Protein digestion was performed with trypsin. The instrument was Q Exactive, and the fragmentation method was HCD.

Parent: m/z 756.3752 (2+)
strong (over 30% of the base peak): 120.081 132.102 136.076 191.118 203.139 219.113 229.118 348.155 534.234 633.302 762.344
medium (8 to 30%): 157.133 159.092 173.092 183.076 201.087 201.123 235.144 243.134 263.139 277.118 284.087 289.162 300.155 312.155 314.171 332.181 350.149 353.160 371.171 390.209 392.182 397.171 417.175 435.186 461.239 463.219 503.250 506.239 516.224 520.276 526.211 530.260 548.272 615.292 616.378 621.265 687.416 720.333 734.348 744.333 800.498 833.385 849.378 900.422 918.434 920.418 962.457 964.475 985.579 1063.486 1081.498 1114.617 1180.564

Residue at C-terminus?
Leucine or isoleucine, i.e. L/I.

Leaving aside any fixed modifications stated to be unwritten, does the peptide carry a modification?
None to report.

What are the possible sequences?
TFDLAPSWYVEAL
Confidence: 0.95

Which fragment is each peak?
132.102 [y1] | 203.139 [y2] | 136.076 [immonium Y] | 120.081 [immonium F] | 762.344 [PSWYVE internal] | 534.234 [PSWY internal] | 633.302 [PSWYV internal] | 548.272 [b5] | 1081.498 [b9] | 314.171 [y3-H2O] | 918.434 [b8] | 371.171 [PSW internal] | 392.182 [YVE internal] | 332.181 [y3] | 353.160 [PSW-H2O internal] | 900.422 [b8-H2O] | 964.475 [y8] | 159.092 [immonium W] | 463.219 [YVEA internal] | 1063.486 [b9-H2O] | 300.155 [DLA internal] | 530.260 [b5-H2O] | 520.276 [a5] | 1180.564 [b10]

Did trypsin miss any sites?
None were missed.

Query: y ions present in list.
y1, y2, y3 and y8.

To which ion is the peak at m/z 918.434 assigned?
Peak m/z 918.434 -> b8: the first 8 residues (TFDLAPSW), charge 1+.

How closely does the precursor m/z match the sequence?
The calculated value is m/z 756.3745, and the resulting error is +1.0 ppm.